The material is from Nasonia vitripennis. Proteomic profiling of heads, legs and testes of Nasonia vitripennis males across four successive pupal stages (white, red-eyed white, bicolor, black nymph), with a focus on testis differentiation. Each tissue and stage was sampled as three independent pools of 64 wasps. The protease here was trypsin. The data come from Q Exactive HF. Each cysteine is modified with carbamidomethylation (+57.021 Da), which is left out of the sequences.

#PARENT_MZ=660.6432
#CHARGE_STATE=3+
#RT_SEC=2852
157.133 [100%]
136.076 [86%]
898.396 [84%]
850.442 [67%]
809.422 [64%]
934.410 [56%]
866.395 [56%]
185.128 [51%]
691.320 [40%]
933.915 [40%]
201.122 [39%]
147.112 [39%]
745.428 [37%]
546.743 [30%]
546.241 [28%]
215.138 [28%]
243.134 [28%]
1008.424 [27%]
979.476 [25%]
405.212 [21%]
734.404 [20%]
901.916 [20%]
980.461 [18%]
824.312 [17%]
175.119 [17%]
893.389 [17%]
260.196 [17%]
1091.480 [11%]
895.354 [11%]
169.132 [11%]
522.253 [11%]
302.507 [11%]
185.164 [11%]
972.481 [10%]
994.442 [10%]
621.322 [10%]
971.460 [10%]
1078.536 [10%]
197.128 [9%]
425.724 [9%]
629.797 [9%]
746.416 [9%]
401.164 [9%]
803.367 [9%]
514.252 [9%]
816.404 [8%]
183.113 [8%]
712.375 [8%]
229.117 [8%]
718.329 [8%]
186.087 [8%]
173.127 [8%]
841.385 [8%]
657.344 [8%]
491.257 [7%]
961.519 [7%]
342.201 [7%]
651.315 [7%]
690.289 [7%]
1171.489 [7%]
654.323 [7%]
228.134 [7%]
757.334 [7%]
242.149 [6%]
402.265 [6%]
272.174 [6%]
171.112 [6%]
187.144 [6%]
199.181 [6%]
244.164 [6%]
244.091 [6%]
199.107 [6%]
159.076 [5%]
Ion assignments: 147.11 [y1 +K] | 260.20 [y2 +I] | 402.27 [y4 +AA] | 712.38 [y6 +YM[+15.9949]] | 809.42 [y7 +P] | 405.21 [y7^2] | 972.48 [y8 +Y] | 841.39 [y15^2] | 898.40 [y17^2 +GG] | 933.92 [y18^2 +A] | 185.13 [b2 +LA] | 242.15 [b3 +G] | 1008.42 [b11] | 1171.49 [b12 +Y] | 866.40 [y17-CH4SO^2] | 901.92 [y18-CH4SO^2] | 157.13 [a2] | 186.09 [internal AGG] | 136.08 [immonium Y] | 934.41 [y18^2 M+1]
Matches: {"LAGGSDAQTGQYPYM[+15.9949]AAIK with a sodium ion in place of a proton (+21.982 Da); the site is not settled": 0.90}
Source protein: Peptidase S1 domain-containing protein (100114610, A0A7M7IQW6) | Organism: Nasonia vitripennis | Neutral mass: 1978.908 Da